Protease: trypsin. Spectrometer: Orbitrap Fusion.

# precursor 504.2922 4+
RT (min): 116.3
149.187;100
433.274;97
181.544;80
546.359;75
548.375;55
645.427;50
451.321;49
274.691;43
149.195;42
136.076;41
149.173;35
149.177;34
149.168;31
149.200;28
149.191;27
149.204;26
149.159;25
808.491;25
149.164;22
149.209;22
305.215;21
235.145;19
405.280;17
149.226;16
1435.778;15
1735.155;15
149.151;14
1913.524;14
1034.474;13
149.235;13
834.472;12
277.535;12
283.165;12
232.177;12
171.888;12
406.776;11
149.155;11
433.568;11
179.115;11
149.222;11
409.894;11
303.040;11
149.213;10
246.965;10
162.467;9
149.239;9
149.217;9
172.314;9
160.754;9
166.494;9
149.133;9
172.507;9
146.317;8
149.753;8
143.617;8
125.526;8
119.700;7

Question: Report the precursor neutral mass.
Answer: Neutral mass: 2013.140 Da; formula: (m/z − 1.00728) × 4.

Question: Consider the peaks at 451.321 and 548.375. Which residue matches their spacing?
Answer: The gap is 97.054, which matches proline (P), residue mass 97.053.

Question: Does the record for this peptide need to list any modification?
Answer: Yes (a TMTpro tag on the N-terminus and a TMTpro tag on K13).

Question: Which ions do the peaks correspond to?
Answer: 451.321 [y(1)], 548.375 [y(2)], 274.691 [y(2)(2+)], 433.274 [b(1)], 546.359 [b(2)], 645.427 [b(3)], 808.491 [b(4)], 405.280 [a(1)], 136.076 [imm. Y], 305.215 [whole tag]

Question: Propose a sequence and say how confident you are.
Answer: [TMTpro]-QLVYVEQAGSSPK[TMTpro], near certain, 99%

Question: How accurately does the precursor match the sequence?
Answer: Error +0.3 ppm vs. calculated m/z 504.2921.

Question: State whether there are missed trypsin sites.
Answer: Missed cleavages: none.